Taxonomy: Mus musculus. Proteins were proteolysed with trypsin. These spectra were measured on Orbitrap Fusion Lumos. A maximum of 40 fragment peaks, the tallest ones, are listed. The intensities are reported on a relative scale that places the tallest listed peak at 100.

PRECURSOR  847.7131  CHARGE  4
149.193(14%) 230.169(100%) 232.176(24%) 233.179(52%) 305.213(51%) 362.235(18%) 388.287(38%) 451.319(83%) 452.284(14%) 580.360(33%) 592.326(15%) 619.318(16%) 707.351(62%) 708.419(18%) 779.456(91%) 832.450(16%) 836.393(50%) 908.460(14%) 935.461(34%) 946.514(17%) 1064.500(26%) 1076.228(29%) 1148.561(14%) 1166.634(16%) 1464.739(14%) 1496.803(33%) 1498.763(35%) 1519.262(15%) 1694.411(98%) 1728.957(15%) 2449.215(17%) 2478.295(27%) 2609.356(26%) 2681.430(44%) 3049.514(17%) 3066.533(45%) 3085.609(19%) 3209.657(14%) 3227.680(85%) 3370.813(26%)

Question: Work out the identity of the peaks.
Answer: cleaved tag 305.213; b1+ 362.235; y1+ 451.319; y2+ 580.360; b3+ 592.326; b4+ 707.351; y3+ 708.419; y4+ 779.456; b5+ 836.393; b6+ 935.461; y11++ 946.514; b7+ 1064.500; b8+ 1496.803; precursor++ 1694.411; y10+ 1728.957; b15+ 2609.356

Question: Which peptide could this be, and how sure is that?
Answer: [TMTpro]-GTEDEVEK[TMTpro]YSESVK[TMTpro]DAQEK[TMTpro]
Estimated probability: 0.99
Not ruled out: -

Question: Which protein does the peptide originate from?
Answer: Tropomyosin beta chain (Tpm2, P58774), residues 52 to 70.

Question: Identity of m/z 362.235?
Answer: m/z 362.235 corresponds to b1+, i.e. the first residue (G), charge 1+.